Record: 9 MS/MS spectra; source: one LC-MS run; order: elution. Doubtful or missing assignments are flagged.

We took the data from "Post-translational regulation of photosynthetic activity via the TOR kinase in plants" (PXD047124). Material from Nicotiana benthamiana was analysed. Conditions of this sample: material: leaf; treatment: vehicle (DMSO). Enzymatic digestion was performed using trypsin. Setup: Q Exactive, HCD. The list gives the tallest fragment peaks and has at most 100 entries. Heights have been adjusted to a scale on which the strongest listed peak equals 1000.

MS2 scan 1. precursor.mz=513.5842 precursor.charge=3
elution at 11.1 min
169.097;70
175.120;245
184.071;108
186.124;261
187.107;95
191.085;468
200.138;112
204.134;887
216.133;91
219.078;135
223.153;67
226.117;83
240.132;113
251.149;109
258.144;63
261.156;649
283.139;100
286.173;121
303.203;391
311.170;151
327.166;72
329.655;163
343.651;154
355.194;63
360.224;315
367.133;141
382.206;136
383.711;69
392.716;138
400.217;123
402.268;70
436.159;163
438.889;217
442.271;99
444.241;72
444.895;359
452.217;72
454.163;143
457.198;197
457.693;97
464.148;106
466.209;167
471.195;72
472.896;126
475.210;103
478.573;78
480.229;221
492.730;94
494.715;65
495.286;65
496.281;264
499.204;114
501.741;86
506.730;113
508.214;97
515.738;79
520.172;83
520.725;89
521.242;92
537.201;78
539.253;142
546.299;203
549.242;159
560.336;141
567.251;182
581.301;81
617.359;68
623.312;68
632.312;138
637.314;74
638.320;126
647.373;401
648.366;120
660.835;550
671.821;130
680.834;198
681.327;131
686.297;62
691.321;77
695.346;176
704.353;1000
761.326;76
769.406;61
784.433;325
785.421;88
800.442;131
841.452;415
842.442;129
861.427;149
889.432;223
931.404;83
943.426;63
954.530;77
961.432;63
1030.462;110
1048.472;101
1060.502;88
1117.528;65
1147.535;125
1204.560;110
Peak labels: 204.134 = y2+; 303.203 = y3+; 402.268 = y4+; 560.336 = y6+; 647.373 = y7+; 841.452 = y8+; 954.530 = y9+; 546.299 = y10++; 660.835 = y13++; 704.353 = y14++; 219.078 = b2+; 186.124 = y2-H2O+; 187.107 = y2-NH3+; 286.173 = y3-NH3+; 623.312 = y12-H2O++; 695.346 = y14-H2O++; 191.085 = a2+; 240.132 = internal GTV-H2O; 258.144 = internal GTV; 367.133 = internal GGDH
Potential peptides: {"MSGGDHIH(cam)SGTVVGK": "65%", "MSGGDH(cam)IHSGTVVGK": "10%"}
Positional isomers that this scan does not fully resolve.

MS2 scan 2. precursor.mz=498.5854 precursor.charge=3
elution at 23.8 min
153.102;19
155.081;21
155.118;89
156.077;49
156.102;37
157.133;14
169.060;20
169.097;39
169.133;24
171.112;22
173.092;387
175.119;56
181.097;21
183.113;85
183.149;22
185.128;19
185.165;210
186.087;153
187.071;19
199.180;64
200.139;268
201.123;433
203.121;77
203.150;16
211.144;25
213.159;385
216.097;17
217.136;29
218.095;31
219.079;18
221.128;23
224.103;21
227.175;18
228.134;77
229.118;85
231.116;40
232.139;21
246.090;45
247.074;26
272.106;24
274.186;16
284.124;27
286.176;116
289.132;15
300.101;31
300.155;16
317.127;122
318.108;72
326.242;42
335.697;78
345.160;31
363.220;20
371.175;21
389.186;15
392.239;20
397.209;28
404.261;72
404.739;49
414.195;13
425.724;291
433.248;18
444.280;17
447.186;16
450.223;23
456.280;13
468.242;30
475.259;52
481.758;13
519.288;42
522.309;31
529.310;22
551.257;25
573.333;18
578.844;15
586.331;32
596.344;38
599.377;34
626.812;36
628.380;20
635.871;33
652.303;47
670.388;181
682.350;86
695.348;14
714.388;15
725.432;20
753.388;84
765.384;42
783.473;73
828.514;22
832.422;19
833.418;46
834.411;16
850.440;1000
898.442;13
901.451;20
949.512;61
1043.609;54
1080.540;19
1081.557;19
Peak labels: 175.119 = y1+; 404.261 = y3+; 519.288 = y4+; 682.350 = y5+; 753.388 = y6+; 850.440 = y7+; 425.724 = y7++; 949.512 = y8+; 475.259 = y8++; 1080.540 = y9+; 229.118 = b2+; 300.155 = b3+; 414.195 = b4+; 832.422 = y7-H2O+; 833.418 = y7-NH3+; 201.123 = a2+; 317.127 = internal ANM; 345.160 = internal NMV; 447.186 = internal PAYD
Potential peptides: {"N(deam)IANMVPAYDKTR": "80%", "NIAN(deam)MVPAYDKTR": "15%"}
Positional isomers that this scan does not fully resolve.

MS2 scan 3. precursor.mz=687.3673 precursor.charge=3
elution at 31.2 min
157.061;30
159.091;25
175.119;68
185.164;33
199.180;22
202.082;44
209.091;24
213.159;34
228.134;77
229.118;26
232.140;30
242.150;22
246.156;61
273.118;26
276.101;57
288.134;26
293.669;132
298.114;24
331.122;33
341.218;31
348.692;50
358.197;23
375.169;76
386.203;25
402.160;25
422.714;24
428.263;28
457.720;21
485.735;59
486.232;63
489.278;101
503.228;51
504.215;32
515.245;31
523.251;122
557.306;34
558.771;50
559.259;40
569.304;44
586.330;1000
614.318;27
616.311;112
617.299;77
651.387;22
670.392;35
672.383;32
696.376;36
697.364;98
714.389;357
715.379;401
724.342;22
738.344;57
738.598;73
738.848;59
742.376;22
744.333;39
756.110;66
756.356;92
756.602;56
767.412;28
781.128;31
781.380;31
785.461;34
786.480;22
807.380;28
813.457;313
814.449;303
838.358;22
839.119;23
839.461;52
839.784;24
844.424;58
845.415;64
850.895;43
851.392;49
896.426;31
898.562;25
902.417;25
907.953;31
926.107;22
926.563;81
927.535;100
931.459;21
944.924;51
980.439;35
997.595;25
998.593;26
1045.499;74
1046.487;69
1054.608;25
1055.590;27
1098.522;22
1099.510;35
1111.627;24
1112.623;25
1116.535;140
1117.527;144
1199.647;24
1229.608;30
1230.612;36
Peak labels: no assignments
Potential peptides: no confident match

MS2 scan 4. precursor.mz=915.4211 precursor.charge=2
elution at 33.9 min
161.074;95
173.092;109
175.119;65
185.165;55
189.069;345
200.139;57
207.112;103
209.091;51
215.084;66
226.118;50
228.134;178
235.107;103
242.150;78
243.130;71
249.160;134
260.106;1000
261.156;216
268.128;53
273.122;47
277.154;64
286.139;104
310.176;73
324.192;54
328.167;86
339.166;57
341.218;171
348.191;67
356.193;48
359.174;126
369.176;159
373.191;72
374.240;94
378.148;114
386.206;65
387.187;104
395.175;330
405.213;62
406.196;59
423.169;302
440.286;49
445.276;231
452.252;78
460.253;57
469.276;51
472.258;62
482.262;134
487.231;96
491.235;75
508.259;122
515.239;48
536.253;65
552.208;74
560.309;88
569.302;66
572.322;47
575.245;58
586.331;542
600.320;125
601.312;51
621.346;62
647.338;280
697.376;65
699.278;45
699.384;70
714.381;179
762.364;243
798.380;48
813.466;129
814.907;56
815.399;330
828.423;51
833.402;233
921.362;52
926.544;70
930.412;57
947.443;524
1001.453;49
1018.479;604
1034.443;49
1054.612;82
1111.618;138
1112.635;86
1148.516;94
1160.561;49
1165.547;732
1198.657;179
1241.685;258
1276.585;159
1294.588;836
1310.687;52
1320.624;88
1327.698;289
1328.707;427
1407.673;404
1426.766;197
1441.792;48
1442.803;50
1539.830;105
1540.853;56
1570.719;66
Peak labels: no assignments
Potential peptides: unidentified

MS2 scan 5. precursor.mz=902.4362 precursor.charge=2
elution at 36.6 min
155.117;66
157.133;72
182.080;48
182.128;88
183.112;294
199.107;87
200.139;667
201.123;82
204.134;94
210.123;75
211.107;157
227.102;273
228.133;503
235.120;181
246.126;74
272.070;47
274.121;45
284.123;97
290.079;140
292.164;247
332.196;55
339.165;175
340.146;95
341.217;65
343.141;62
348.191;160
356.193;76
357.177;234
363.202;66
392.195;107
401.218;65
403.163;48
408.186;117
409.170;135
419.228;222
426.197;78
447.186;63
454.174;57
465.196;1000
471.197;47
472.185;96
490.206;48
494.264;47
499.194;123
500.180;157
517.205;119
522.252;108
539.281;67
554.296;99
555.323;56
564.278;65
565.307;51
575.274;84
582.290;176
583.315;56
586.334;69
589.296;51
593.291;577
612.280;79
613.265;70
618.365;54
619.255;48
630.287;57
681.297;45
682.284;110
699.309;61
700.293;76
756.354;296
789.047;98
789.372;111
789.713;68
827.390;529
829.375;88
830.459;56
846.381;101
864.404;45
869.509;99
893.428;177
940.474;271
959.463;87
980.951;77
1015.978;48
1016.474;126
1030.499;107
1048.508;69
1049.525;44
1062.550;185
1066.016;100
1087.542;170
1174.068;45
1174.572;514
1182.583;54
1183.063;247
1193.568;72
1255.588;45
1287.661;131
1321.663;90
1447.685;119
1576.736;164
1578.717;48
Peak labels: 182.080 = y1+; 465.196 = y4+; 593.291 = y5+; 756.354 = y6+; 827.390 = y7+; 940.474 = y8+; 1087.542 = y9+; 1174.572 = y10+; 1287.661 = y11+; 1447.685 = y12+; 1576.736 = y13+; 228.133 = b2+; 357.177 = b3+; 517.205 = b4+; 630.287 = b5+; 1048.508 = b9+; 447.186 = y4-H2O+; 575.274 = y5-H2O+; 210.123 = b2-H2O+; 211.107 = b2-NH3+; 339.165 = b3-H2O+; 340.146 = b3-NH3+; 499.194 = b4-H2O+; 500.180 = b4-NH3+; 612.280 = b5-H2O+; 613.265 = b5-NH3+; 699.309 = b6-H2O+; 700.293 = b6-NH3+; 846.381 = b7-H2O+; 959.463 = b8-H2O+; 1030.499 = b9-H2O+; 1193.568 = b10-H2O+; 1321.663 = b11-H2O+; 200.139 = a2+; 893.428 = precursor-H2O++; 183.112 = internal IS-H2O; 199.107 = internal PE-CO; 201.123 = internal IS; 227.102 = internal PE; 246.126 = internal C(cam)I-CO; 274.121 = internal C(cam)I; 284.123 = internal PEG; 290.079 = internal Q(deam)C(cam); 292.164 = internal YK; 332.196 = internal FIA; 348.191 = internal ISF; 363.202 = internal AYK; 403.163 = internal Q(deam)C(cam)I; 419.228 = internal SFIA
Potential peptides: {"QVQ(deam)C(cam)ISFIAYKPEGY": "99%"}
Elemental formula: C83H122N18O25S
Matched intensity: 69%
Residues the ladder does not order: Q1-V2, P12-G14

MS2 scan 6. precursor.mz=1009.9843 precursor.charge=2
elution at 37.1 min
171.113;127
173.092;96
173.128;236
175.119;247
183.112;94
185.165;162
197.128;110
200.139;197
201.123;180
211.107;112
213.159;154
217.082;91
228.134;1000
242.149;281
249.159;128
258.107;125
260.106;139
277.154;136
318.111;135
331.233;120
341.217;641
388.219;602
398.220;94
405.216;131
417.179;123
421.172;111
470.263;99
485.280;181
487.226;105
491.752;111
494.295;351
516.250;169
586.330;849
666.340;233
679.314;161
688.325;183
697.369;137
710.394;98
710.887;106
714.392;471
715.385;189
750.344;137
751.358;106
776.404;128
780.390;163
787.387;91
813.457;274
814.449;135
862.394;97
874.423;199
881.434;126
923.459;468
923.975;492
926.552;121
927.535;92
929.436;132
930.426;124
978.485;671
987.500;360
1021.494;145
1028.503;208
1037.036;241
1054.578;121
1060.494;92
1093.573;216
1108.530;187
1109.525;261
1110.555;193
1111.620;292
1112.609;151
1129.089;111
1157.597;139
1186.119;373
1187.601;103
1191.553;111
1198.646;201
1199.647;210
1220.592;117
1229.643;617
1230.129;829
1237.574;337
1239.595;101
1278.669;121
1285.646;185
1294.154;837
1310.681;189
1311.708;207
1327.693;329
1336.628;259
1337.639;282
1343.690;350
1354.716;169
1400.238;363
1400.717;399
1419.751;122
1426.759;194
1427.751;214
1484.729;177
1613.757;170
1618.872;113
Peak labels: 388.219 = y4+; 688.325 = y7+; 787.387 = y8+; 874.423 = y9+; 1021.494 = y10+; 1108.530 = y11+; 1237.574 = y12+; 1336.628 = y13+; 277.154 = b2+; 405.216 = b3+; 780.390 = b6+; 862.394 = y16-NH3++; 516.250 = b4-H2O+; 249.159 = a2+; 1109.525 = y11+ isotope; 1337.639 = y13+ isotope
Potential peptides: {"LYQEFVESFSVDNAPGSK at M+2": "90%"}
Elemental formula: C91H133N21O31
Matched intensity: 15%
Residues the ladder does not order: L1-Y2, E4-F5, D12-A14, P15-K18

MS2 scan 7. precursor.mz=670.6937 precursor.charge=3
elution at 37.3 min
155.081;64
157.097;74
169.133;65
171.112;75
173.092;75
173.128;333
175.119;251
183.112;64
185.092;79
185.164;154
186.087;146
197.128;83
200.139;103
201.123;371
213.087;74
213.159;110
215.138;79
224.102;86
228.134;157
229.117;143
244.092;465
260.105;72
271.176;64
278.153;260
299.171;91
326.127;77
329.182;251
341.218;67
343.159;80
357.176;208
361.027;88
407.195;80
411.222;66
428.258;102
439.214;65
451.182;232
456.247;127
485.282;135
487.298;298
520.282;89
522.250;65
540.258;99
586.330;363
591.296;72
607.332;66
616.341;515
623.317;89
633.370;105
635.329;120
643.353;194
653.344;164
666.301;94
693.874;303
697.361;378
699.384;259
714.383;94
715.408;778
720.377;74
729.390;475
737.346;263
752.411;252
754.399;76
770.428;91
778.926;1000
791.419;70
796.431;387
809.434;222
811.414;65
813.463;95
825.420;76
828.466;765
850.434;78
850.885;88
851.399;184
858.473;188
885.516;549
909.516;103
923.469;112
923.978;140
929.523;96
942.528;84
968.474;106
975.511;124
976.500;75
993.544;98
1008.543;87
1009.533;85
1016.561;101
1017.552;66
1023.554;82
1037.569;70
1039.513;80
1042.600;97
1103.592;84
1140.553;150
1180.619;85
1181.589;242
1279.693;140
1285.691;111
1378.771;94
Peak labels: 175.119 = y1+; 487.298 = y4+; 616.341 = y5+; 715.408 = y6+; 885.516 = y8+; 1016.561 = y9+; 1103.592 = y10+; 326.127 = b3+; 439.214 = b4+; 540.258 = b5+; 653.344 = b6+; 752.411 = b7+; 809.434 = b8+; 1181.589 = b12+; 591.296 = b12++; 697.361 = b14++; 271.176 = y2-NH3+; 522.250 = b5-H2O+; 635.329 = b6-H2O+; 791.419 = b8-H2O+; 975.511 = b10-H2O+
Potential peptides: {"MGHITIVGPSMGIVEAQLR at M+1": "99%"}
Elemental formula: C87H149N25O25S2
Matched intensity: 27%
Residues the ladder does not order: M1-H3, A16-L18

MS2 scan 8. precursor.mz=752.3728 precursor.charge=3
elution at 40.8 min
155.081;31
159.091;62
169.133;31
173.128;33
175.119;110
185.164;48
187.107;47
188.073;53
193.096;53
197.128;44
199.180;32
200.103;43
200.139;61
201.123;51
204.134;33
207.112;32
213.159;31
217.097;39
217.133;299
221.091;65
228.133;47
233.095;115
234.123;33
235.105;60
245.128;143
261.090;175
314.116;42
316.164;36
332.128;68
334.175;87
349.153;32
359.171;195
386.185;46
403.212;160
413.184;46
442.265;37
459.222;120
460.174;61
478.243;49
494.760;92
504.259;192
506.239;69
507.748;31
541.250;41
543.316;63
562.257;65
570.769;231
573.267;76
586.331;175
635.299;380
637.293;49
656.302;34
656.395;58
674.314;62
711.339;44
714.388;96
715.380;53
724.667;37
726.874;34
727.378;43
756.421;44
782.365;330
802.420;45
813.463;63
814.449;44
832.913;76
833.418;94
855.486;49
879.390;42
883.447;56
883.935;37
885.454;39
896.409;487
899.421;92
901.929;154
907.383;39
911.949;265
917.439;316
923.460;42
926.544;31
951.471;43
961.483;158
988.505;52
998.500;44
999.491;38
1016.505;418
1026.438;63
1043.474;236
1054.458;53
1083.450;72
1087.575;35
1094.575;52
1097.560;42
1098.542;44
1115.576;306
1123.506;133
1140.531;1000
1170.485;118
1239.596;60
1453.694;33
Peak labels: 175.119 = y1+; 403.212 = y3+; 504.259 = y4+; 635.299 = y5+; 782.365 = y6+; 896.409 = y7+; 1043.474 = y8+; 1140.531 = y9+; 570.769 = y9++; 1239.596 = y10+; 1453.694 = y12+; 674.314 = b6+; 917.439 = b8+; 459.222 = b8++; 1016.505 = b9+; 1115.576 = b10+; 386.185 = y3-NH3+; 879.390 = y7-NH3+; 1123.506 = y9-NH3+; 562.257 = y9-NH3++; 656.302 = b6-H2O+; 899.421 = b8-H2O+; 998.500 = b9-H2O+; 1097.560 = b10-H2O+; 1098.542 = b10-NH3+; 988.505 = a9+; 1087.575 = a10+; 169.133 = internal VP-CO; 197.128 = internal VP; 200.103 = internal AQ; 200.139 = internal AK; 217.133 = internal PF-CO; 233.095 = internal MT; 245.128 = internal PF; 359.171 = internal PFN; 442.265 = internal KDVV; 506.239 = internal PFNF
Potential peptides: {"M(ox)E(me)AQLAKDVVPFNFMTPMR": "85%"}
Elemental formula: C100H159N25O28S3
Matched intensity: 61%
Residues the ladder does not order: M1-A6, P17-M18

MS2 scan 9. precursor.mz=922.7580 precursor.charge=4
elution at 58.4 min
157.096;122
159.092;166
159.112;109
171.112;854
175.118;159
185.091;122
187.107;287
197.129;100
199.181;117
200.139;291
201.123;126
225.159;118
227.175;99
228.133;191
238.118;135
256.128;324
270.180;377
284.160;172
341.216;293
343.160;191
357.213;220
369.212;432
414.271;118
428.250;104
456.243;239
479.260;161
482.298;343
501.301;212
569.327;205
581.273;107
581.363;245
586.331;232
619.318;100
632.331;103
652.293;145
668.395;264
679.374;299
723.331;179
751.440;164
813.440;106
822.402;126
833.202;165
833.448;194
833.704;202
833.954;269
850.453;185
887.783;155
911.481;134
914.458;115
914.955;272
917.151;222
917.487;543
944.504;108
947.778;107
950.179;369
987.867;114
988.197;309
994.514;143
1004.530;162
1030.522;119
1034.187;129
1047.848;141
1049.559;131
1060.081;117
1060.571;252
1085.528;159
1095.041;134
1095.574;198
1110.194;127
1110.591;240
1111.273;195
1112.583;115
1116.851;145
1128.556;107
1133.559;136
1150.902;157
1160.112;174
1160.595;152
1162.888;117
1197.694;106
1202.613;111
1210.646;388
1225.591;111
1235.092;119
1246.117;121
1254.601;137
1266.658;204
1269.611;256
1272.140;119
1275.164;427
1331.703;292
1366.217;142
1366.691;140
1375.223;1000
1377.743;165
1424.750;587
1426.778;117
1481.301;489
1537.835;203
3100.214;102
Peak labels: 159.112 = y3++; 414.271 = y4+; 501.301 = y5+; 751.440 = y7+; 994.514 = y9+; 1060.081 = y19++; 1160.112 = y21++; 1210.646 = y22++; 1275.164 = y23++; 850.453 = y23+++; 1331.703 = y24++; 1375.223 = y25++; 917.151 = y25+++; 1424.750 = y26++; 950.179 = y26+++; 1481.301 = y27++; 987.867 = y27+++; 1537.835 = y28++; 1110.591 = y31+++; 171.112 = b2+; 270.180 = b3+; 357.213 = b4+; 200.139 = y2-H2O+; 201.123 = y2-NH3+; 1266.658 = y23-NH3++; 1366.217 = y25-H2O++; 1366.691 = y25-NH3++; 238.118 = internal PSA-H2O; 256.128 = internal PSA; 284.160 = internal VSP; 343.160 = internal SPSA; 369.212 = internal PSAI; 482.298 = internal PSAIL; 581.363 = internal PSAILV; 917.487 = y25+++ isotope; 988.197 = y27+++ isotope
Potential peptides: {"AVVSPSAILVSIETEASQAVRIDEIIQDHISPVAK at M+2": "99%"}
Elemental formula: C162H273N43O54
Matched intensity: 51%
Residues the ladder does not order: A1-V2, P5-A7, E15-A16, S17-I26, Q27-D28, H29-I30, V33-K35